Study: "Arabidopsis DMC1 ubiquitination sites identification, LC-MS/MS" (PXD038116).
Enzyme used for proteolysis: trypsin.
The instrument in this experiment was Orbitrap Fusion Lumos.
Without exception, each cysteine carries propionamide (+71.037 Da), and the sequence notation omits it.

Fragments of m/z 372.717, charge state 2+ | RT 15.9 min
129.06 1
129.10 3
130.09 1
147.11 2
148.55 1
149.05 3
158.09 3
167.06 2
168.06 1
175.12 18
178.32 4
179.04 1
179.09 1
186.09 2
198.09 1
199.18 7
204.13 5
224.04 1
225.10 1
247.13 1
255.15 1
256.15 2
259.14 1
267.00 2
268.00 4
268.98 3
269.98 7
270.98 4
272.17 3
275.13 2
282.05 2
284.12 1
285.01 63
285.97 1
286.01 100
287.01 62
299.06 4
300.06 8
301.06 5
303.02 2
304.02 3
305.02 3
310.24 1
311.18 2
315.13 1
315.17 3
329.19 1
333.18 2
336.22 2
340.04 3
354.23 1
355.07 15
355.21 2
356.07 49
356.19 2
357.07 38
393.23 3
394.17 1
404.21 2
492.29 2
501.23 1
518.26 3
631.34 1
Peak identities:
  147.11 y1+ +K
  204.13 y2+ +G
  333.18 y3+ +E
  404.21 y4+ +A
  518.26 y5+ +N
  631.34 y6+ +I
  129.10 y1-H2O+
  130.09 y1-NH3+
  315.17 y3-H2O+
  501.23 y5-NH3+
  199.18 a2+
Plausible peptides:
1. LINAEGK, probability 0.90
Monoisotopic mass: 743.4178 Da; Intensity explained: 6%; Order not shown by the fragments: none